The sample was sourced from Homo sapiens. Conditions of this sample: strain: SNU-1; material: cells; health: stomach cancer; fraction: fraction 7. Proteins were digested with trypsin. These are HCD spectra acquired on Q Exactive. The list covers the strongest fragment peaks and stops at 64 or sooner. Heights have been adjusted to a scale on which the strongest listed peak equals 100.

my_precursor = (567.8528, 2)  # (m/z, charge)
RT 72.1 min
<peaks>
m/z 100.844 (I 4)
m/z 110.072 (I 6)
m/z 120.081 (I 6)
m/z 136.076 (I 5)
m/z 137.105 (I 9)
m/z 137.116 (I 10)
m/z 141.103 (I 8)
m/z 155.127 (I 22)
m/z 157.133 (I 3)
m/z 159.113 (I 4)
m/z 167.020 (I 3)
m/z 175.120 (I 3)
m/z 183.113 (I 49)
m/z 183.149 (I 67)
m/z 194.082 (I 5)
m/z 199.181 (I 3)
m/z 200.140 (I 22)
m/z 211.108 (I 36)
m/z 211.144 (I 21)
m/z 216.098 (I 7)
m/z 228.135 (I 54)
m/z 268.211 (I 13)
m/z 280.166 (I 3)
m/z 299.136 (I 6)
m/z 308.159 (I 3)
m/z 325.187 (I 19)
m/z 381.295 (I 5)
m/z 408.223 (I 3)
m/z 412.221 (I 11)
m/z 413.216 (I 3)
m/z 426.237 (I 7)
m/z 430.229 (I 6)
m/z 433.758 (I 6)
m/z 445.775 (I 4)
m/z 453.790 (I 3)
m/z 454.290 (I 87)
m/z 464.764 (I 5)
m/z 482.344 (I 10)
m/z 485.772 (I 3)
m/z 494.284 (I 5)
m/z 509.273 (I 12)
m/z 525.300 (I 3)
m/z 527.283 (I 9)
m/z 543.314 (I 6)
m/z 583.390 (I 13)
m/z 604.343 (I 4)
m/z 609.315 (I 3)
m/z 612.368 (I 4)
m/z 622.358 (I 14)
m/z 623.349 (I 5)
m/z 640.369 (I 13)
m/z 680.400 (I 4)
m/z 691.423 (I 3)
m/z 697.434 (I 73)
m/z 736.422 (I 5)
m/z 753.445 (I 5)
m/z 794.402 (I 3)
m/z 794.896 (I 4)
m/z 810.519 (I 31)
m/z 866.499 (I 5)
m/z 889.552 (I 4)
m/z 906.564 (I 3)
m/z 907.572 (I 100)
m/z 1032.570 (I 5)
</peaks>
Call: LNPINTTLLK(+8) - firm, 99%
Mods: a heavy SILAC label on K10 | Calculated mass: 1133.6900 Da | Error: +1.0 ppm | Share of listed intensity explained: 72% | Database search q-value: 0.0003 | Source protein: Protein NDRG3 (NDRG3, Q9UGV2) | Location: 277-286 | Organism: Homo sapiens | Neutral mass: 1133.691 Da | Order not shown by the fragments: L1-N2
Annotated peaks:
m/z 137.12: y1-H2O
m/z 155.13: y1
m/z 183.15: internal PI-CO
m/z 200.14: a2
m/z 211.11: b2-NH3
m/z 211.14: internal PI
m/z 216.10: internal NT
m/z 228.14: b2
m/z 268.21: y2
m/z 308.16: b3-NH3
m/z 325.19: b3
m/z 381.30: y3
m/z 426.24: internal PINT
m/z 430.23: internal INTT
m/z 445.78: y8-NH3²⁺
m/z 454.29: y8²⁺
m/z 482.34: y4
m/z 527.28: internal PINTT
m/z 583.39: y5
m/z 640.37: internal PINTTL
m/z 697.43: y6
m/z 810.52: y7
m/z 907.57: y8